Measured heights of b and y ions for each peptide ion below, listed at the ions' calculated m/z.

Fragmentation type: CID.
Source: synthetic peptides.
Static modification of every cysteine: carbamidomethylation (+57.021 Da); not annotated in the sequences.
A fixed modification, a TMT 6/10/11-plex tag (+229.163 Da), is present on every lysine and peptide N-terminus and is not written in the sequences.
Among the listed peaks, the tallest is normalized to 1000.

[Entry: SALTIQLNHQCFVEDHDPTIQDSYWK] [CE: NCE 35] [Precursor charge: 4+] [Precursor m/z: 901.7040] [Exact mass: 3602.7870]
1644.303[10] (y25++)
1481.747[20] (y10)
1396.679[10] (b22++)
1366.720[190] (y9)
1335.758[20] (b10)
1324.605[10] (y19++)
1275.136[60] (b20++)
1269.668[30] (y8)
1267.584[40] (y18++)
1218.594[10] (b19++)
1207.700[30] (b9)
1199.055[40] (y17++)
1168.620[80] (y7)
1168.071[10] (b18++)
1135.025[80] (y16++)
1119.544[500] (b17++)
1096.538[20] (y25+++)
1076.847[60] (b25+++)
1072.859[40] (y24+++)
1070.641[110] (b8)
1062.031[70] (b16++)
1055.536[270] (y6)
1055.010[50] (y15++)
1035.164[20] (y23+++)
1014.820[70] (b24+++)
1001.482[30] (y22+++)
993.501[290] (b15++)
981.476[20] (y14++)
963.787[30] (y21+++)
960.466[50] (b23+++)
956.598[70] (b7)
935.988[170] (b14++)
931.942[380] (y13++)
927.477[250] (y5)
893.113[10] (b21+++)
883.406[80] (y19+++)
871.466[110] (b13++)
867.420[90] (y12++)
850.427[200] (b20+++)
845.392[100] (y18+++)
843.514[120] (b6)
821.932[50] (b12++)
812.450[300] (y4)
809.907[70] (y11++)
799.706[40] (y17+++)
779.049[60] (b18+++)
757.019[20] (y16+++)
748.398[90] (b11++)
746.699[1000] (b17+++)
741.377[130] (y10++)
725.418[140] (y3)
715.455[60] (b5)
708.356[60] (b16+++)
703.676[30] (y15+++)
683.864[160] (y9++)
668.383[130] (b10++)
654.653[20] (y14+++)
635.337[10] (y8++)
604.353[70] (b9++)
602.371[50] (b4)
584.814[40] (y7++)
578.616[10] (y12+++)
562.355[250] (y2)
528.272[20] (y6++)
501.323[30] (b3)
464.242[10] (y5++)
388.239[10] (b2)
376.276[150] (y1)

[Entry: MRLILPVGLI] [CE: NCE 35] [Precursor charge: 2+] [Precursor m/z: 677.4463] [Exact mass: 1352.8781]
1222.791[10] (b9)
1109.707[100] (b8)
1052.685[60] (b7)
993.682[20] (y9)
856.564[170] (b5)
743.480[70] (b4)
630.396[100] (b3)
611.413[1000] (y6)
555.357[580] (b8++)
526.846[190] (b7++)
517.312[40] (b2)
498.329[100] (y5)
497.345[10] (y9++)
477.312[130] (b6++)
428.786[80] (b5++)
302.207[20] (y3)

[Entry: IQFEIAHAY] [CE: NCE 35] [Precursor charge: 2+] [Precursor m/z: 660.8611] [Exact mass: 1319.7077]
1068.604[20] (b7)
931.545[650] (b6)
860.508[190] (b5)
747.424[160] (b4)
618.381[20] (b3)
574.298[30] (y5)
570.324[940] (b8++)
534.806[1000] (b7++)
471.313[20] (b2)
461.214[30] (y4)
390.177[80] (y3)
343.254[10] (b1)

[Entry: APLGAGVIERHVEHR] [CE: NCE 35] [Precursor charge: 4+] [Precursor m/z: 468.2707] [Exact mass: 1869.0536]
1037.619[10] (b9)
795.493[30] (b7)
779.949[20] (b13++)
736.908[10] (y13++)
696.424[260] (b6)
680.366[400] (y12++)
665.893[110] (b11++)
651.855[150] (y11++)
639.403[130] (b5)
616.336[900] (y10++)
597.364[40] (b10++)
587.826[220] (y9++)
568.366[410] (b4)
565.988[160] (b14+++)
540.289[40] (y4)
538.291[1000] (y8++)
523.958[40] (y14+++)
520.302[100] (b13+++)
511.344[170] (b3)
491.608[10] (y13+++)
481.749[170] (y7++)
477.287[20] (b12+++)
453.913[160] (y12+++)
444.265[70] (b11+++)
441.220[80] (y3)
434.906[390] (y11+++)
417.228[50] (y6++)
411.227[510] (y10+++)
398.260[90] (b2)
392.220[50] (y9+++)
359.197[120] (y8+++)
339.178[20] (y5++)
321.502[10] (y7+++)
312.178[90] (y2)
301.207[160] (b1)
278.488[100] (y6+++)
270.648[50] (y4++)
175.119[50] (y1)

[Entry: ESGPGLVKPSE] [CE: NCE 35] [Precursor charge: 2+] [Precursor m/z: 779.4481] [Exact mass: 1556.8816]
1226.751[40] (b8)
1199.683[110] (y10)
1112.651[70] (y9)
1055.630[100] (y8)
958.577[20] (y7)
901.556[30] (y6)
869.493[180] (b7)
788.472[50] (y5)
770.425[180] (b6)
705.922[90] (b10++)
689.403[210] (y4)
662.405[30] (b9++)
657.341[60] (b5)
613.879[1000] (b8++)
600.319[190] (b4)
503.266[80] (b3)
446.245[70] (b2)
359.213[90] (b1)
332.145[20] (y3)